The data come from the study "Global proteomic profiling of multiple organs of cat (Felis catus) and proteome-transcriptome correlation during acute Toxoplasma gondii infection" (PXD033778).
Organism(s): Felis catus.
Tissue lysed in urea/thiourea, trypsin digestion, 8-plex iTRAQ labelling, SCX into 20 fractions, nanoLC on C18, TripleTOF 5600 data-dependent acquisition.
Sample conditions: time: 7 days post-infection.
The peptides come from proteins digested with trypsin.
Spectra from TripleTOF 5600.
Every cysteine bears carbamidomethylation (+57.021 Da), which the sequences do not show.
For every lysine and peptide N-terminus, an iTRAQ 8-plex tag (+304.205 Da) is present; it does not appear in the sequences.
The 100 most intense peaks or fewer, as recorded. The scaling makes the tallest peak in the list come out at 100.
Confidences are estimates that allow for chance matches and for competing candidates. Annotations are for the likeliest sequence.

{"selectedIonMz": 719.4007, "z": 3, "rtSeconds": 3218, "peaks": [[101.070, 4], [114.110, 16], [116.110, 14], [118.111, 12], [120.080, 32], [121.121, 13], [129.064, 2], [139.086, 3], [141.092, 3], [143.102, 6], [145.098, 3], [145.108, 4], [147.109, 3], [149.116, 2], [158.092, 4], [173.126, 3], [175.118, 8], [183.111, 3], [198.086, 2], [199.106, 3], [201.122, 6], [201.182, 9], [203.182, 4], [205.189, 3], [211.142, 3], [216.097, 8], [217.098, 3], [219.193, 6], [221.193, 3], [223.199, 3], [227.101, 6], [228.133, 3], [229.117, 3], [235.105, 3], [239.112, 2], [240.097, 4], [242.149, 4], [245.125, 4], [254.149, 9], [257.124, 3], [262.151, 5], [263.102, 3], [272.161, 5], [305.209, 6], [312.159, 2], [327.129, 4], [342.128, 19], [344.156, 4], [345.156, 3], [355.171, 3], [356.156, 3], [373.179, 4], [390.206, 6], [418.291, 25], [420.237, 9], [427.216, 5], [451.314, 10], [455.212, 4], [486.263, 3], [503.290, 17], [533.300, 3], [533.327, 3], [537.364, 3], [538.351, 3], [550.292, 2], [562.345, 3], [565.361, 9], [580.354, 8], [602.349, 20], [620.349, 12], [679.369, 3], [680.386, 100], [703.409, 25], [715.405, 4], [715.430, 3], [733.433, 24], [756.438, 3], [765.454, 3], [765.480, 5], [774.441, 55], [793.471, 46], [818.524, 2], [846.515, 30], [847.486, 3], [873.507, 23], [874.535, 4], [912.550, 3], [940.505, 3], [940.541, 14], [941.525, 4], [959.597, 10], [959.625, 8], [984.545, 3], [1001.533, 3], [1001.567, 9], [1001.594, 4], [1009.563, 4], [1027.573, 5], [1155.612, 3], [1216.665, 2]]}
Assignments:
175.118,y1 +R
262.151,y2 +S
390.206,y3 +Q
503.290,y4 +I
602.349,y5 +V
703.409,y6 +T
774.441,y7 +A
873.507,y8 +V
1001.567,y9 +Q
1216.665,y11 +SQ
418.291,b1 +L
565.361,b2 +F
680.386,b3 +D
793.471,b4 +I
940.541,b5 +F
1027.573,b6 +S
1155.612,b7 +Q
158.092,y1-17
245.125,y2-17
373.179,y3-17
486.263,y4-17
756.438,y7-18
984.545,y9-17
1009.563,b6-18
537.364,a2
765.480,a4
173.126,int. TV-28
183.111,int. TV-18
198.086,int. SQ-18
201.122,int. TV
216.097,int. SQ
228.133,int. QV
229.117,int. DI
235.105,int. FS
242.149,int. IQ
254.149,int. VAT-18
257.124,int. QQ
263.102,int. FD
272.161,int. VAT
344.156,int. SQQ
101.070,immonium Q
305.209,intact tag
114.110,reporter ion
116.110,reporter ion
118.111,reporter ion
121.121,reporter ion
Sequence: LFDIFSQQVATVIQSR, 99%
Modifications: only the fixed ones
Theoretical neutral mass: 2155.1944 Da
Matched intensity: 62%
Cleavages seen: 15 of 15
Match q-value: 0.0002
Protein match: Vacuolar protein sorting-associated protein 35 (VPS35, A0ABI7W6R7)
Organism: Felis catus
Precursor neutral mass: 2155.180 Da
Order not shown by the fragments: none